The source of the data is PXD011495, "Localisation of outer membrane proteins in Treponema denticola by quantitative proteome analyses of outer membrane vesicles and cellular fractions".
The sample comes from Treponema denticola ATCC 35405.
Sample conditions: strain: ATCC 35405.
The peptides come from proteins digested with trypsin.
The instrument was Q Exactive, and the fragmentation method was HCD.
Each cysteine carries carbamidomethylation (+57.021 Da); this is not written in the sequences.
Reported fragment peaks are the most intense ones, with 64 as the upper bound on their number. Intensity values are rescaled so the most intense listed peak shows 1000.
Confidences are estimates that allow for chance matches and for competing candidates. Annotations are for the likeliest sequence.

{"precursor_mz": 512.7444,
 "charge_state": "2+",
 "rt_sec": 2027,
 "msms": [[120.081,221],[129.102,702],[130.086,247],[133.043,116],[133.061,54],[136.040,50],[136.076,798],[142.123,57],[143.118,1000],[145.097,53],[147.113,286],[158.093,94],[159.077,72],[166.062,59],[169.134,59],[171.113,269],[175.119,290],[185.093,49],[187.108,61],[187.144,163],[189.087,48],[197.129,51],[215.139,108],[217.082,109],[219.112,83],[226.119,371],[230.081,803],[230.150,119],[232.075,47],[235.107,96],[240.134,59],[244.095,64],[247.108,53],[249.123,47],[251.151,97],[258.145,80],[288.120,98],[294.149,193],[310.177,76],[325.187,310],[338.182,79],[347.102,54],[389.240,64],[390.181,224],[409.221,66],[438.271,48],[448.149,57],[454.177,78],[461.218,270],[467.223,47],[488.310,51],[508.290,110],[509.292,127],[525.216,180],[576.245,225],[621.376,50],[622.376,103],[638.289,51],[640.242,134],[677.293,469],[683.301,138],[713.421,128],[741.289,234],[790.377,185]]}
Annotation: y1 +K at 147.11, y2 +M(ox) at 294.15, y3 +C at 454.18, y4 +A at 525.22, y5 +D at 640.24, y6 +T at 741.29, b2 +GI at 171.11, y1-H2O at 129.10, y1-NH3 at 130.09, y2-CH4SO at 230.15, y3-CH4SO at 390.18, y4-CH4SO at 461.22, y5-CH4SO at 576.25, y6-CH4SO at 677.29, y7-CH4SO at 790.38, a2 at 143.12, TDA internal at 288.12, DAC internal at 347.10, TDAC internal at 448.15, C(cam) immonium at 133.04
Putative IDs:
1) GIITDACM(ox)K - 0.99
PTMs: oxidation on M8
Theoretical neutral mass: 1023.4729 Da
Precursor error: +1.3 ppm
Intensity explained: 48%
Bonds covered: 7 of 8
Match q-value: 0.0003
Protein match: Dihydrolipoyl dehydrogenase (lpdA, Q73M80)
Location: 277-285
Taxon: Treponema denticola
Measured neutral mass: 1023.474 Da
Order not shown by the fragments: G1-I2